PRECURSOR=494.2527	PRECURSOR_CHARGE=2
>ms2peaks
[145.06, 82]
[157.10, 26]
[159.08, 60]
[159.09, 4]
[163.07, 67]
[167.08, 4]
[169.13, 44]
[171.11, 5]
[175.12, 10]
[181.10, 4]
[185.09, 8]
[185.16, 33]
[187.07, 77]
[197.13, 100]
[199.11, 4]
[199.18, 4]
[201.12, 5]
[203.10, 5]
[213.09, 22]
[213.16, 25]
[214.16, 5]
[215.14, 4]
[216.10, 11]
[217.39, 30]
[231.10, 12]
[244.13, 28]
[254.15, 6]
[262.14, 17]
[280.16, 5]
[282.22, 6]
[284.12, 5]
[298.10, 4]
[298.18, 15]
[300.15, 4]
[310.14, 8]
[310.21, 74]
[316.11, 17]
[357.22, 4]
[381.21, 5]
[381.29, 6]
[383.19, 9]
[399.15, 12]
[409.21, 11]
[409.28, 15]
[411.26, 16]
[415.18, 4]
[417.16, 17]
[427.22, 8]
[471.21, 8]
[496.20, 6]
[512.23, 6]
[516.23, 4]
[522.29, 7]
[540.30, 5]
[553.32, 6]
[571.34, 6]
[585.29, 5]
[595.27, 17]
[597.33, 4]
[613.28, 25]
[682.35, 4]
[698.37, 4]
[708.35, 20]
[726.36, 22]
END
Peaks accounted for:
145.06  y2-H2O
157.10  internal VG
159.08  a2
163.07  y2
169.13  internal PV-CO
171.11  internal TP-CO
181.10  internal TP-H2O
185.16  internal VI-CO
187.07  b2
197.13  internal PV
199.11  internal TP
203.10  internal ET-CO
213.09  internal ET-H2O
213.16  internal VI
231.10  internal ET
244.13  y3-H2O
262.14  y3
280.16  internal TPV-H2O
298.10  b3-H2O
298.18  internal TPV
310.21  internal PVI
316.11  b3
357.22  y4-H2O
399.15  b4-H2O
409.28  internal PVIV
411.26  internal TPVI
417.16  b4
496.20  b5-H2O
571.34  y6
585.29  a6
595.27  b6-H2O
613.28  b6
698.37  a7
708.35  b7-H2O
726.36  b7
Interpretation: GEETPVIVGS
Probability: 99%
Formula: C42H70N10O17
Error: -1.2 ppm
Cleavages seen: 6 of 9
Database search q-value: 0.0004
Protein's organism: Homo sapiens
Precursor neutral mass: 986.491 Da
Peptide ends: one end was not made by the enzyme

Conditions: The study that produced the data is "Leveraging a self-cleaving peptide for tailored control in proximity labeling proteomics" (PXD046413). In terms of species, the sample is from Homo sapiens. Sample details: material: cells; extract: streptavidin pull-down of biotinylated proteins. Peptides were produced with trypsin as the protease. Data were collected on Q Exactive HF. Charge deconvolution was applied to those fragments whose charge was readable.